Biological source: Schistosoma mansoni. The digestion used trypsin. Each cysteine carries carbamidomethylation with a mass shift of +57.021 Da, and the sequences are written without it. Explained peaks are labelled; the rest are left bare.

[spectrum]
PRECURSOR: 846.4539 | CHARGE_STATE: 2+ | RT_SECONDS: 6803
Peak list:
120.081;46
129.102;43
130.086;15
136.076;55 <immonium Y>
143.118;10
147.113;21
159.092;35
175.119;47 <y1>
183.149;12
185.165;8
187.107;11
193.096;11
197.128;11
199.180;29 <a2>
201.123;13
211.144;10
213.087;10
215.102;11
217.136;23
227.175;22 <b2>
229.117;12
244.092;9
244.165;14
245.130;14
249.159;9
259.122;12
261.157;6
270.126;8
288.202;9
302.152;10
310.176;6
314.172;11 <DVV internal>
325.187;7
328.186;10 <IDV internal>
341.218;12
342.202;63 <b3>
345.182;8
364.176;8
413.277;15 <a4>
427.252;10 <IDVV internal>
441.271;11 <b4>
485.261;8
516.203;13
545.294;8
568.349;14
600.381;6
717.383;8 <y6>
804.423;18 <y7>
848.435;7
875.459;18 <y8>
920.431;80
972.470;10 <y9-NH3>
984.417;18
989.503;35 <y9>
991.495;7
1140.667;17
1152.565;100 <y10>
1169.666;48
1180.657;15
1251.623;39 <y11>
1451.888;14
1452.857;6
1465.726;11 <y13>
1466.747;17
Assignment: IIDVVYNASSNELVR (very high, 99%)
Calculated mass: 1690.8890 Da | Share of listed intensity explained: 42% | Backbone bonds with an ion: 9 of 14 | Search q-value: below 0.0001 | Measured neutral mass: 1690.893 Da | Order not shown by the fragments: S10-V14